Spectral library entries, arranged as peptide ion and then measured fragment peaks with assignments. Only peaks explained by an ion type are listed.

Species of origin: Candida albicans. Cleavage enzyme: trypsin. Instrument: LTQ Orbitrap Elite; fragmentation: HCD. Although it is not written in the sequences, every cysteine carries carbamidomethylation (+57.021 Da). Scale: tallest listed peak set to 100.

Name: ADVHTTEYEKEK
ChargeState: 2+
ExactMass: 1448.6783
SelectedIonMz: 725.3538
m_z: [110.072, 129.103, 130.087, 136.076, 147.114, 258.146, 276.157, 395.207, 404.254, 423.201, 496.250, 524.248, 550.252, 573.777, 582.782, 623.310, 623.813, 632.310, 696.364, 716.345, 716.846, 917.397, 926.445, 1027.501, 1164.545]
I: [77, 100, 31, 23, 47, 19, 14, 14, 11, 16, 6, 8, 13, 14, 25, 7, 8, 7, 9, 9, 13, 7, 11, 29, 5]
label: ["imm H", "y(1)-18", "y(1)-17", "imm Y", "y(1)", "a(3)", "y(2)", "a(4)", "y(3)", "b(4)", "a(5)", "b(5)", "internal-EYEK", "y(9)-18^2", "y(9)^2", "y(10)-18^2", "y(10)-17^2", "y(10)^2", "y(5)", "precursor-18^2", "precursor-17^2", "b(8)", "y(7)", "y(8)", "y(9)"]
Estimated confidence: secure, 99%

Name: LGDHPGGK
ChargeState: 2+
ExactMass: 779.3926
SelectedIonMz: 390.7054
m_z: [110.072, 129.103, 130.087, 147.114, 204.136, 212.105, 258.147, 261.157, 286.140, 310.116, 334.162, 340.201, 358.210, 395.206, 423.202, 495.270, 610.300, 667.319]
I: [59, 66, 36, 55, 15, 11, 8, 22, 8, 21, 15, 10, 100, 13, 8, 17, 8, 67]
label: ["imm H", "y(1)-18", "y(1)-17", "y(1)", "y(2)", "b(4)^2", "a(3)", "y(3)", "b(3)", "internal-GDH", "y(7)^2", "y(4)-18", "y(4)", "a(4)", "b(4)", "y(5)", "y(6)", "y(7)"]
Estimated confidence: secure, 99%